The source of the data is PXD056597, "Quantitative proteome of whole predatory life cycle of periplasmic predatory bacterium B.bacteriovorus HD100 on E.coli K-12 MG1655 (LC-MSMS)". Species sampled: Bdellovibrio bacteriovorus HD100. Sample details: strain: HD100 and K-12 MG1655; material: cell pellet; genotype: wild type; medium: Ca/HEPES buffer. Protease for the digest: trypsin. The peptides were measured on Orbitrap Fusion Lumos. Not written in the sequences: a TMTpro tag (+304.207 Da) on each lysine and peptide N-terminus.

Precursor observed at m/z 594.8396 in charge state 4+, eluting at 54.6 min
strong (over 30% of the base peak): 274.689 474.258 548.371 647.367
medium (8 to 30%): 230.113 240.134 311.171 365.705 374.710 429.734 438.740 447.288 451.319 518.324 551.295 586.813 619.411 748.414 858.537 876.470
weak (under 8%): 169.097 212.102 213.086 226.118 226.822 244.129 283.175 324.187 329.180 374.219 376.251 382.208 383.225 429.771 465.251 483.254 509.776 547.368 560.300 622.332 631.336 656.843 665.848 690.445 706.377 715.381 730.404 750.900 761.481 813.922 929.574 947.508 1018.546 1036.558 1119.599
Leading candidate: AAAETQAATAASVAPAAAPK [0.99]
Formula: C91[13C]14H176N24[15N]4O33
Calculated monoisotopic mass: 2375.3306 Da
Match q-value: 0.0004
Source protein: Outer membrane protein beta-barrel domain-containing protein (Bd0101, Q6MRH9)
Species: Bdellovibrio bacteriovorus
Fragment ions: 169.097 = int. AP; 212.102 = int. TQ-H2O; 226.118 = int. AAT-H2O; 230.113 = int. TQ; 240.134 = int. APA; 244.129 = int. AAT; 274.689 = y2++; 311.171 = int. APAA; 329.180 = int. AASV; 376.251 = b1; 429.771 = y6++; 447.288 = b2; 451.319 = y1; 518.324 = b3; 548.371 = y2; 619.411 = y3; 647.367 = b4; 690.445 = y4; 730.404 = b5-H2O; 748.414 = b5; 761.481 = y5; 858.537 = y6; 876.470 = b6; 929.574 = y7; 947.508 = b7; 1018.546 = b8; 1119.599 = b9